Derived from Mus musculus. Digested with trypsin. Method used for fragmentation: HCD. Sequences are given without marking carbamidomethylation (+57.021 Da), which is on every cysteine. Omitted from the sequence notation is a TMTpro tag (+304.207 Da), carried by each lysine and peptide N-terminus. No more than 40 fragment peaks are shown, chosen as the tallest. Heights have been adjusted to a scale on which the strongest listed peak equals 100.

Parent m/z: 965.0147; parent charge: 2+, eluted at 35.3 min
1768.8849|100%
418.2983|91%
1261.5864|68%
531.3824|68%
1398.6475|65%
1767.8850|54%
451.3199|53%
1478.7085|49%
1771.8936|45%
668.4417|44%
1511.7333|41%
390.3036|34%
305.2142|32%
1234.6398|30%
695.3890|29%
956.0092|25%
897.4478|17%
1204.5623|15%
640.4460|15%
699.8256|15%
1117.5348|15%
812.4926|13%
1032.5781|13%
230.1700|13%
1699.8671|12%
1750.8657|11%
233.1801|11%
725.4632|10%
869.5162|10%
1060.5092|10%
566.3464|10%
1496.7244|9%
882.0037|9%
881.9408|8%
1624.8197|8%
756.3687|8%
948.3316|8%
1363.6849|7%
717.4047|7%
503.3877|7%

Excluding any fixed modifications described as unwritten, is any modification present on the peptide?
Nope.

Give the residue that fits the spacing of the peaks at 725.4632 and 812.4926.
gap=87.0294; residue=serine (S); residue mass=87.0320

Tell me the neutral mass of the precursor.
Evaluating 2 × (m/z − 1.00728) gives 1928.015 Da.

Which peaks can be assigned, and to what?
451.3199: y1 +K
566.3464: y2 +D
695.3890: y3 +E
897.4478: y5 +SD
1060.5092: y6 +Y
1117.5348: y7 +G
1204.5623: y8 +S
1261.5864: y9 +G
1398.6475: y10 +H
699.8256: y10^2+
1511.7333: y11 +I
756.3687: y11^2+
418.2983: b1 +I
531.3824: b2 +I
668.4417: b3 +H
725.4632: b4 +G
812.4926: b5 +S
869.5162: b6 +G
1032.5781: b7 +Y
1234.6398: b9 +SD
1363.6849: b10 +E
1478.7085: b11 +D
390.3036: a1
503.3877: a2
640.4460: a3
956.0092: prec-H2O^2+
305.2142: cleaved tag

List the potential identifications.
IIHGSGYSDEDK - 0.99

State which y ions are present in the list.
y1, y2, y3, y5, y6, y7, y8, y9, y10 and y11.

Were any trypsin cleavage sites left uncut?
No, none.

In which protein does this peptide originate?
Guanine nucleotide-binding protein G(q) subunit alpha (Gnaq, P21279), residues 61 to 72.

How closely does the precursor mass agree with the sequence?
Calculated m/z: 965.0141; error: +0.6 ppm.